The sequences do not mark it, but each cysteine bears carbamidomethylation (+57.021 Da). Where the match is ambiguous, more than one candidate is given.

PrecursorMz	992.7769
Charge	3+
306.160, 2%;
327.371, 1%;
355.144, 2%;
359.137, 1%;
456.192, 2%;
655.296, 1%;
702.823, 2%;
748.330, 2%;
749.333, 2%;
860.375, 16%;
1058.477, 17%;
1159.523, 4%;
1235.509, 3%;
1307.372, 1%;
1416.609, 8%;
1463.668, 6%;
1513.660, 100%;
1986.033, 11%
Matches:
- YSLADQTSGDQSPLPPCTPTPPCAEMR (0.60)
Observed mass: 2975.309 Da
Ions assigned:
y2 +MR 306.160
y7 860.375
y9 +PT 1058.477
y10 +T 1159.523
y12 +PC 1416.609
y13 +P 1513.660
b14 1463.668
y13-H2O++ 748.330
b12-H2O 1235.509
int(PPC) 355.144
int(PCT) 359.137
int(PPCT) 456.192

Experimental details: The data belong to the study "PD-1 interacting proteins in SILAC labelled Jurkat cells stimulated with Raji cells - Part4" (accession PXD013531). Sample source (organism): Homo sapiens. The sample: strain: Jurkat T cells with heavy-labelled Raji B cells; material: PD-1-OST affinity-purified complexes from cell lysate; extract: Strep-Tactin affinity purification. The proteins had been digested by trypsin. These spectra were measured on Orbitrap Fusion Lumos. Charge deconvolution was applied to those fragments whose charge was readable.